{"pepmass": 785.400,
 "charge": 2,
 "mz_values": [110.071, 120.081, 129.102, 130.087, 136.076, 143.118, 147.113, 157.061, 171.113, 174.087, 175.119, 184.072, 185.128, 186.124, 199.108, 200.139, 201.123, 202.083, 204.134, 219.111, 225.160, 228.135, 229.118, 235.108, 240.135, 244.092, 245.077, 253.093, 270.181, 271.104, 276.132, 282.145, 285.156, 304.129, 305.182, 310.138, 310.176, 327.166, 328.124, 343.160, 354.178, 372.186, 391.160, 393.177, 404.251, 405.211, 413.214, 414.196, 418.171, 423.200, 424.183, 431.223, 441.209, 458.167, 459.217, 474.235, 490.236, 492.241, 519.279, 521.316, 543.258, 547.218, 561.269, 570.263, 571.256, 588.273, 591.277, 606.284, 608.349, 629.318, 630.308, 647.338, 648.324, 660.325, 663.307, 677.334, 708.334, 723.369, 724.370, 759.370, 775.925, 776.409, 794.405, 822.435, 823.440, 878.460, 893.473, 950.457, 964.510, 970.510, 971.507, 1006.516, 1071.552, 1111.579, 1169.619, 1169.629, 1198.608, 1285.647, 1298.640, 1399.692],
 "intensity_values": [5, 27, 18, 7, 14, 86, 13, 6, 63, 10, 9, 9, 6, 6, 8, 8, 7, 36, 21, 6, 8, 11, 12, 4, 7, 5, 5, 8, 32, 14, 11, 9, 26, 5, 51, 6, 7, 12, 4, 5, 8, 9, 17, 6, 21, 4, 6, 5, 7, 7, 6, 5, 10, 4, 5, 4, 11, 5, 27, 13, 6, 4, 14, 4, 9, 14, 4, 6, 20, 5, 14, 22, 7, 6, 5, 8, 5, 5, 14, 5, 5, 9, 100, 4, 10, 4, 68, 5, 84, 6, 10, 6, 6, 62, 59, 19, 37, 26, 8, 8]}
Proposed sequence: GINSSFAVFQDVTGK (99%)
Modifications: none | Molecular formula: C70H108N18O23 | Calculated mass: 1568.7835 Da | Matched intensity: 66% | Source protein: Ketol-acid reductoisomerase, mitochondrial (BJF96_g7234, A0A2J8BXJ1) | Residues: 219-233 | Protein's organism: Verticillium dahliae | Measured neutral mass: 1568.785 Da | Residues the ladder does not order: G1-I2
Labelled peaks: 147.113 (y1) | 204.134 (y2) | 305.182 (y3) | 404.251 (y4) | 519.279 (y5) | 647.338 (y6) | 794.405 (y7) | 893.473 (y8) | 964.510 (y9) | 1111.579 (y10) | 1198.608 (y11) | 1285.647 (y12) | 1399.692 (y13) | 171.113 (b2) | 285.156 (b3) | 372.186 (b4) | 459.217 (b5) | 606.284 (b6) | 677.334 (b7) | 129.102 (y1-H2O) | 130.087 (y1-NH3) | 186.124 (y2-H2O) | 629.318 (y6-H2O) | 630.308 (y6-NH3) | 354.178 (b4-H2O) | 441.209 (b5-H2O) | 588.273 (b6-H2O) | 759.370 (b8-NH3) | 143.118 (a2) | 431.223 (a5) | 174.087 (int. NS-CO) | 184.072 (int. NS-H2O) | 200.139 (int. IN-CO) | 201.123 (int. VT) | 202.083 (int. NS) | 219.111 (int. FA) | 228.135 (int. IN) | 235.108 (int. SF) | 244.092 (int. QD) | 343.160 (int. QDV) | 391.160 (int. FQD) | 393.177 (int. SSFA) | 405.211 (int. SFAV) | 120.081 (F immonium)

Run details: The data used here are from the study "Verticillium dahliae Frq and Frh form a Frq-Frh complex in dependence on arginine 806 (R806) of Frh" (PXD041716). The sample material stems from Verticillium dahliae JR2. Proteolytic enzyme: trypsin. Measurements were performed with Q Exactive HF as the instrument. Processing: isotope clusters collapsed and converted to charge 1; other peaks left as measured.